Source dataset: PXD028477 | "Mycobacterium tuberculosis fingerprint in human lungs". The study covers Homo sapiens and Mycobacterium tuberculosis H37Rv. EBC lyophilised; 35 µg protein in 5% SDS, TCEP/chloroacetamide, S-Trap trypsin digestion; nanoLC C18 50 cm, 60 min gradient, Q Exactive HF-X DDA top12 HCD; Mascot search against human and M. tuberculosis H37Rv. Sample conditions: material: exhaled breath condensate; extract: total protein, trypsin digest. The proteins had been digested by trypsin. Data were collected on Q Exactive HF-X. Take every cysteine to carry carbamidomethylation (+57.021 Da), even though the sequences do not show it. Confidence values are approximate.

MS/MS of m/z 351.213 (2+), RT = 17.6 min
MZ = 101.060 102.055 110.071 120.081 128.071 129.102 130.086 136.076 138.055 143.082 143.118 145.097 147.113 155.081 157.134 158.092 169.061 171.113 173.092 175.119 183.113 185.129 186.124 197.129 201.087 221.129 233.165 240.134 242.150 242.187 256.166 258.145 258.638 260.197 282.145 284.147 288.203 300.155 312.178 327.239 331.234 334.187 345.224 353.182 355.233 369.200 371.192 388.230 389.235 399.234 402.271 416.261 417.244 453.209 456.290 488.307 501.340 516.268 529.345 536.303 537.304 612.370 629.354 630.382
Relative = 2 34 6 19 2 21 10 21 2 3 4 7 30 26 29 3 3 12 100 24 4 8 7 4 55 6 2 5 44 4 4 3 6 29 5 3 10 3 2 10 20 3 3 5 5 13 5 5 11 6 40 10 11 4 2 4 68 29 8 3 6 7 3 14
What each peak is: [(147.113, "y1 +K"), (260.197, "y2 +L"), (331.234, "y3 +A"), (402.271, "y4 +A"), (501.340, "y5 +V"), (630.382, "y6 +E"), (201.087, "b2 +AE"), (300.155, "b3 +V"), (371.192, "b4 +A"), (129.102, "y1-H2O"), (130.086, "y1-NH3"), (242.187, "y2-H2O"), (612.370, "y6-H2O"), (282.145, "b3-H2O"), (353.182, "b4-H2O"), (537.304, "b6-H2O"), (173.092, "a2"), (143.082, "internal AA"), (143.118, "internal VA-CO"), (157.134, "internal AL-CO"), (171.113, "internal VA"), (185.129, "internal AL"), (242.150, "internal VAA"), (256.166, "internal AAL"), (355.233, "internal VAAL"), (102.055, "imm E")]
Suggested sequence: AEVAALK
Confidence: 99%
Runners-up: none
Matched intensity: 65%
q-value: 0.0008
Measured neutral mass: 700.411 Da
Stretches of unproven order: none